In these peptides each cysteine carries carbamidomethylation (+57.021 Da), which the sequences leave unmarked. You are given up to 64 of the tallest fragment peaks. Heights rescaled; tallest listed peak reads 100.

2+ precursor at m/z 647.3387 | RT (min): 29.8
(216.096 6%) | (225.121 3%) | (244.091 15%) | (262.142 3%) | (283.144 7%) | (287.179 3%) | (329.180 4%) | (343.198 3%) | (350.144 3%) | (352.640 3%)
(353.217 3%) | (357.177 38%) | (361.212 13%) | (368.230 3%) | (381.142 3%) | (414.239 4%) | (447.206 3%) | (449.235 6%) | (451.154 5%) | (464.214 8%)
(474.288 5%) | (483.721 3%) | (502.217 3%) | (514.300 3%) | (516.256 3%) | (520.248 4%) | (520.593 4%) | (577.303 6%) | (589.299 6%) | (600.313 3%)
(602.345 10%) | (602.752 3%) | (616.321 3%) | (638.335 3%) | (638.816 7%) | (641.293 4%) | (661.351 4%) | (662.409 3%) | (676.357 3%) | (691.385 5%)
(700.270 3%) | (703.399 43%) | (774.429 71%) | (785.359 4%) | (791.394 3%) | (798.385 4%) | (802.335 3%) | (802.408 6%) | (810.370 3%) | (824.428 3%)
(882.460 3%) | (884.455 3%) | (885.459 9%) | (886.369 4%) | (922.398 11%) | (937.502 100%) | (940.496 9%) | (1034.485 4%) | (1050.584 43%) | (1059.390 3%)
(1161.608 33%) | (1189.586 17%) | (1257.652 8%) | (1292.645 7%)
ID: NELYATQIVDK
Probability correct: 99%
PTMs: none | Chemical formula: C57H92N14O20 | Protein: Multidrug efflux pump subunit AcrB (SAMN05444388_10739, A0A1M5QIH7) | Position in protein: 725-735 | Organism: Flavobacterium johnsoniae | Observed mass: 1292.663 Da | Stretches of unproven order: N1-E2, D10-K11
Matched peaks: a2 at 216.096 | b2 at 244.091 | y2 at 262.142 | a3 at 329.180 | y3-H2O at 343.198 | b3 at 357.177 | y3 at 361.212 | internal YATQ at 464.214 | y4 at 474.288 | b4 at 520.248 | y5 at 602.345 | prec-H2O 2+ at 638.335 | prec-NH3 2+ at 638.816 | y6 at 703.399 | y7 at 774.429 | y8 at 937.502 | y9 at 1050.584 | y10-H2O at 1161.608

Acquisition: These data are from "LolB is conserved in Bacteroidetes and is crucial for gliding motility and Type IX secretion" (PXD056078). Sample species: Flavobacterium johnsoniae. enzyme=trypsin. The instrument was timsTOF Pro.